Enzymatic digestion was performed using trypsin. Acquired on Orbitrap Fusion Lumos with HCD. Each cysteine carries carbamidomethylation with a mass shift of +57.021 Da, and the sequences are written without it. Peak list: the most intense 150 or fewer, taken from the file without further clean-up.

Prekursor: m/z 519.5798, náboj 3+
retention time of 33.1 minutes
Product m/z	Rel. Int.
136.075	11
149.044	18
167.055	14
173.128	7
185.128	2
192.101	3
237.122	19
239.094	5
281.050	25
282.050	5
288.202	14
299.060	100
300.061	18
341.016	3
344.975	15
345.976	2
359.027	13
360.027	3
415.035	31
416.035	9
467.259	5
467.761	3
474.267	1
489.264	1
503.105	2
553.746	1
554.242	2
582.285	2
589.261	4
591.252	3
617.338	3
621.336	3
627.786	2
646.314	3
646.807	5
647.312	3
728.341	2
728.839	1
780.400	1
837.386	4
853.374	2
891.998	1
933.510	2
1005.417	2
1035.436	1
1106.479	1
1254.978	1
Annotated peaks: {"288.202": "y2", "474.267": "y4", "621.336": "y5", "933.510": "y8", "467.259": "y8 2+", "582.285": "y10 2+", "646.807": "y11 2+", "728.341": "y12 2+", "237.122": "a2", "136.075": "imm Y", "467.761": "y8 2+ isotope", "647.312": "y11 2+ isotope", "728.839": "y12 2+ isotope"}
Ranking:
* TYEDDPSKFADLR | 0.99
Mods: none; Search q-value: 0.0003; Observed mass: 1555.718 Da; Order taken from the database: P6-K8, A10-D11, L12-R13